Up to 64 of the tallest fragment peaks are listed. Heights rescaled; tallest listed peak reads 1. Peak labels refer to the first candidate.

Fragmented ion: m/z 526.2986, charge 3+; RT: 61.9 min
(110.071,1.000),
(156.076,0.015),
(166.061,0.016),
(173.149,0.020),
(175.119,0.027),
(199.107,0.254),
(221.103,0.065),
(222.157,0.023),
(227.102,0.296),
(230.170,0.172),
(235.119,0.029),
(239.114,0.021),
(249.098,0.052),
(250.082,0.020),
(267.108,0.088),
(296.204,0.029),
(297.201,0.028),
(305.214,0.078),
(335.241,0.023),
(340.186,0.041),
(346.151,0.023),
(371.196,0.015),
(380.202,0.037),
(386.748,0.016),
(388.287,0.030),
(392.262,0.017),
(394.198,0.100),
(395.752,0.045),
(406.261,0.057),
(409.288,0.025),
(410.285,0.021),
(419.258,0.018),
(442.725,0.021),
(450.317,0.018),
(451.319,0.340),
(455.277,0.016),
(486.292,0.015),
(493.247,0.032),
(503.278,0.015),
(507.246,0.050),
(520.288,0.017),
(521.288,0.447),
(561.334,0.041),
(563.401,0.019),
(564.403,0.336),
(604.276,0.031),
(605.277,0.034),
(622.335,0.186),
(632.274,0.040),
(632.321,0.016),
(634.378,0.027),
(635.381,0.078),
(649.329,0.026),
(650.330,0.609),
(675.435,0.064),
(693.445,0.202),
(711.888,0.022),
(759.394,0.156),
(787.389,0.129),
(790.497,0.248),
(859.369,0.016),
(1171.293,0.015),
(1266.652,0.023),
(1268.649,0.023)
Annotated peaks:
m/z 451.319: y1
m/z 564.403: y2
m/z 693.445: y3
m/z 790.497: y4
m/z 395.752: y4++
m/z 406.261: b1
m/z 521.288: b2
m/z 650.330: b3
m/z 787.389: b4
m/z 394.198: b4++
m/z 442.725: b5++
m/z 507.246: b6++
m/z 675.435: y3-H2O
m/z 386.748: y4-H2O++
m/z 455.277: y5-H2O++
m/z 503.278: b2-H2O
m/z 632.321: b3-H2O
m/z 622.335: a3
m/z 759.394: a4
m/z 199.107: internal PE-CO
m/z 227.102: internal PE
m/z 235.119: internal HP
m/z 239.114: internal EH-CO
m/z 249.098: internal EH-H2O
m/z 267.108: internal EH
m/z 340.186: internal PEL
m/z 110.071: immonium H
m/z 305.214: cleaved tag
ID: [TMTpro]-TDEHPELK[TMTpro]
Conf.: high
Other candidates: none found
Theoretical neutral mass: 1575.8754 Da | Error: -0.9 ppm | Intensity explained: 82% | Bond coverage: 7 of 7 | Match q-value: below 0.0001

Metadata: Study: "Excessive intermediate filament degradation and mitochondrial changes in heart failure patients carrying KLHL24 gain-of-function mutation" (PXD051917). The sample under study is from Homo sapiens. Enzymatic digestion was performed using trypsin. MS instrument: Orbitrap Exploris 480 | fragmentation: HCD.